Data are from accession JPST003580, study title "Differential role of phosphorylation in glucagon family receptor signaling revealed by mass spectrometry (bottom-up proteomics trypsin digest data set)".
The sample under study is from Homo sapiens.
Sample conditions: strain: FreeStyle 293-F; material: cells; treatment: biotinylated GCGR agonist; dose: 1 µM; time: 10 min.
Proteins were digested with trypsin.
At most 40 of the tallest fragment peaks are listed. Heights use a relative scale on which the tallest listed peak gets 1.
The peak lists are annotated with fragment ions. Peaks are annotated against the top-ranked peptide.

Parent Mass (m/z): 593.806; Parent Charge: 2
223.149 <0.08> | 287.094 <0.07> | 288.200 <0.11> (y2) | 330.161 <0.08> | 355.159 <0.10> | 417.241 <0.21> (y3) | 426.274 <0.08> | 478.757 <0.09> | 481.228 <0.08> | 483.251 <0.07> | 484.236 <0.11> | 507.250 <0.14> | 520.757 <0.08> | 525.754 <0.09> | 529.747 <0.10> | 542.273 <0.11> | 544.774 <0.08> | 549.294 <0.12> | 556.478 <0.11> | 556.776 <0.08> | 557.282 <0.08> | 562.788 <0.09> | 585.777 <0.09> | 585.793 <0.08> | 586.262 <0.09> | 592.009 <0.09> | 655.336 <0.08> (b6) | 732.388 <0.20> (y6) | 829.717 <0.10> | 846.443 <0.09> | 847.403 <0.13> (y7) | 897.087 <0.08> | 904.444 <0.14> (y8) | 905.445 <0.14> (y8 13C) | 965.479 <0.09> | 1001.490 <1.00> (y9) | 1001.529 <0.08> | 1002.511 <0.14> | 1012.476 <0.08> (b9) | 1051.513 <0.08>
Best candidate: [+57.0215]-KPGDLSDELR
Chance of being right: 0.85
Next best: something else, probability 0.15
Chemical formula: C49H83N15O19
Calculated mass: 1185.5990 Da
Share of listed intensity explained: 42%
Backbone bonds with an ion: 8 of 9
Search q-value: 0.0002
Species: Homo sapiens
Measured neutral mass: 1185.597 Da
Stretches of unproven order: L5-S6